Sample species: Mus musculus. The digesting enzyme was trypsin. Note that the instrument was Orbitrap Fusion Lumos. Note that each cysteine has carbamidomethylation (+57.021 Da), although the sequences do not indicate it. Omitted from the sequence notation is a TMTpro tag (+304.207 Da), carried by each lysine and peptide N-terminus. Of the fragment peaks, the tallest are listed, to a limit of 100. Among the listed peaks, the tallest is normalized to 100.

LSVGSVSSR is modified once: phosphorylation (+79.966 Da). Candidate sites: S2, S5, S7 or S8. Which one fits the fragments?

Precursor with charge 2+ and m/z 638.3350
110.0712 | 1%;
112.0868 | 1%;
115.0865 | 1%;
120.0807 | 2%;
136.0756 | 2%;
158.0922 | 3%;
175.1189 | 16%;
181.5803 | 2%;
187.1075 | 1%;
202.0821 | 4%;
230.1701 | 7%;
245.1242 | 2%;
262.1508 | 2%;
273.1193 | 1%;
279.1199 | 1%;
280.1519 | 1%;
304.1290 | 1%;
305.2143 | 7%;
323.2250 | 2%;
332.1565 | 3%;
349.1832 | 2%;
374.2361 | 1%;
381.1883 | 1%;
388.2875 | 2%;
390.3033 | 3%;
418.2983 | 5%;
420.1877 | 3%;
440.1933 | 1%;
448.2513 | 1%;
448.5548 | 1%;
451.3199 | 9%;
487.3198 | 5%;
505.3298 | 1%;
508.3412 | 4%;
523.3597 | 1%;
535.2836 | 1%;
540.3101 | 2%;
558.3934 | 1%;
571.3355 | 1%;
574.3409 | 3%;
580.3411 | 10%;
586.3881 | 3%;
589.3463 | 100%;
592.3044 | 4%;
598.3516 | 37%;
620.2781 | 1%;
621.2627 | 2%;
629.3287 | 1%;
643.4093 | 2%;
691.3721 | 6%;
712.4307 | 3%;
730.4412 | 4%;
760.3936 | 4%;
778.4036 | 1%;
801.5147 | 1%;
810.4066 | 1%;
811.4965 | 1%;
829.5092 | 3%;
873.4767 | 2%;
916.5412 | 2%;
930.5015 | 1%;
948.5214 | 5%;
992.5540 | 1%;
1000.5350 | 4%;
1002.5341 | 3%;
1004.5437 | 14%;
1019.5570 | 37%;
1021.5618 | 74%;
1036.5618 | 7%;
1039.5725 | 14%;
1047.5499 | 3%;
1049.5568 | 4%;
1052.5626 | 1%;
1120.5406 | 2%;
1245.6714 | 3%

Result: site S2, LS[+79.9663]VGSVSSR. Putting the modification on S2 matches y5 at 535.2836, y6 at 592.3044 and y7 at 691.3721; putting it on S5 does not. The observation of y3 at 349.1832, y6 at 592.3044 and y7 at 691.3721 is consistent with S2 and inconsistent with S7. The assignment to S2 agrees with y3 at 349.1832, y6 at 592.3044 and y7 at 691.3721, while the assignment to S8 does not.

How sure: firm
Fragment assignments: 112.0868 immonium R-NH3; 158.0922 y1-NH3; 175.1189 y1; 245.1242 y2-NH3; 262.1508 y2; 305.2143 tag ion; 332.1565 y3-NH3; 349.1832 y3; 390.3033 a1; 418.2983 b1; 448.2513 y4; 487.3198 b2-H3PO4; 535.2836 y5; 586.3881 b3-H3PO4; 589.3463 parent-H3PO4++; 592.3044 y6; 629.3287 parent-H2O++; 643.4093 b4-H3PO4; 691.3721 y7; 730.4412 b5-H3PO4; 760.3936 y8-H3PO4; 810.4066 b5-H2O; 829.5092 b6-H3PO4; 916.5412 b7-H3PO4